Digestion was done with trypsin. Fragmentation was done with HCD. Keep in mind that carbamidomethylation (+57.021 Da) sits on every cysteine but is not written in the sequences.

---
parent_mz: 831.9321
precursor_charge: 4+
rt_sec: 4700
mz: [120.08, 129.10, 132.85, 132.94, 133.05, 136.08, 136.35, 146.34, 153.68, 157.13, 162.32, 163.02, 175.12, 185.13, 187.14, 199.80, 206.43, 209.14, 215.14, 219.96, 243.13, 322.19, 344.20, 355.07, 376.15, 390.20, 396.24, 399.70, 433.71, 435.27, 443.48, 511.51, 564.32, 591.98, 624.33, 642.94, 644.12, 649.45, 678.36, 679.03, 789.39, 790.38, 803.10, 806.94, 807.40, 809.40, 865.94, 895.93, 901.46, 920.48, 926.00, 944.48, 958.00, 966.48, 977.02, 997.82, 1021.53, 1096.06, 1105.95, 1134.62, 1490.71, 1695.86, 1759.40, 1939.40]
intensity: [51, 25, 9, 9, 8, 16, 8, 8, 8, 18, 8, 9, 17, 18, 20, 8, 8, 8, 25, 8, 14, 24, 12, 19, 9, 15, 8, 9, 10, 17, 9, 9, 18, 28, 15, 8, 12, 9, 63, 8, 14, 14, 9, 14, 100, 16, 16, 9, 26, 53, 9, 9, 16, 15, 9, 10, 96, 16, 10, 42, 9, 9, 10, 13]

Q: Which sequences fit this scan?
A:
* M(+15.99)VEKEKDALEGEKNIAIEFLTLENEIFR, 0.99

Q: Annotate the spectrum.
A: y1 (175.12), y2 (322.19), y3 (435.27), y4 (564.32), y5 (678.36), y6 (807.40), y7 (920.48), y8 (1021.53), y9 (1134.62), b3 (376.15), b14++ (809.40), b15++ (865.94), b16++ (901.46), b17++ (958.00), b19++ (1096.06), y6-H2O (789.39), y6-NH3 (790.38), internal AL-CO (157.13), internal AL (185.13), internal LT-CO (187.14), internal LT (215.14), internal LE (243.13), internal IEF (390.20), imm. F (120.08)